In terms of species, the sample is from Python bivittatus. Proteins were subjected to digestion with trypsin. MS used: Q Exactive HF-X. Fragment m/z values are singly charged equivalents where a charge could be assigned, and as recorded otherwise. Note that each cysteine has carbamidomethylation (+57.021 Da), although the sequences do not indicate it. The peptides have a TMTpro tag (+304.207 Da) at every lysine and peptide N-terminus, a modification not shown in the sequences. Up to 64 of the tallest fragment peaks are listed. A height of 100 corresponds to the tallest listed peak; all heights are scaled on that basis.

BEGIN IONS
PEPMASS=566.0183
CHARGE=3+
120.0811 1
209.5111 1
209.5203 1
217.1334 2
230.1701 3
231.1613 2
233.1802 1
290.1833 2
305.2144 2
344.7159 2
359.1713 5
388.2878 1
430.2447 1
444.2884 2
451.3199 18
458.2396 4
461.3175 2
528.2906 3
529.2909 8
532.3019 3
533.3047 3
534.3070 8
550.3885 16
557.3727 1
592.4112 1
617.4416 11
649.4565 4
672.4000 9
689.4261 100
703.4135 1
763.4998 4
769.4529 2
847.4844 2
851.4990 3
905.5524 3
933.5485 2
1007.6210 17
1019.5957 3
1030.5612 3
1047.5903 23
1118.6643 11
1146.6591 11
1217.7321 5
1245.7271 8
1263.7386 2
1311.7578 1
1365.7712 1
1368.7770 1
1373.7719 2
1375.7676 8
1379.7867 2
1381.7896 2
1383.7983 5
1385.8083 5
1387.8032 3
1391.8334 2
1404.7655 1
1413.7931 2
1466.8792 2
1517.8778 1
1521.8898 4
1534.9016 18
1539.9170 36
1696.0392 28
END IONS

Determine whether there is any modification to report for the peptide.
No modification to report.

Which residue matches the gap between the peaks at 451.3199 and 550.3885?
Here the gap is 99.0686, a match for valine (V) with its residue mass of 99.0684.

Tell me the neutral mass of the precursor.
Neutral mass: 1695.033 Da; formula: (m/z − 1.00728) × 3.

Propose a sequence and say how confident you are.
* RLDPFNVVK | 99%

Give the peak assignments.
* 120.0811 = imm. F
* 231.1613 = b1²⁺
* 305.2144 = whole tag
* 359.1713 = internal PFN
* 451.3199 = y1
* 458.2396 = internal PFNV
* 461.3175 = b1
* 550.3885 = y2
* 557.3727 = b2-NH3
* 649.4565 = y3
* 672.4000 = b3-NH3
* 689.4261 = b3
* 763.4998 = y4
* 769.4529 = b4-NH3
* 905.5524 = a5
* 933.5485 = b5
* 1007.6210 = y6
* 1019.5957 = a6
* 1030.5612 = b6-NH3
* 1047.5903 = b6
* 1118.6643 = a7
* 1146.6591 = b7
* 1217.7321 = y8-H2O
* 1245.7271 = b8
* 1696.0392 = precursor

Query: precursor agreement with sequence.
Theoretical m/z 566.0182; mass error +0.1 ppm.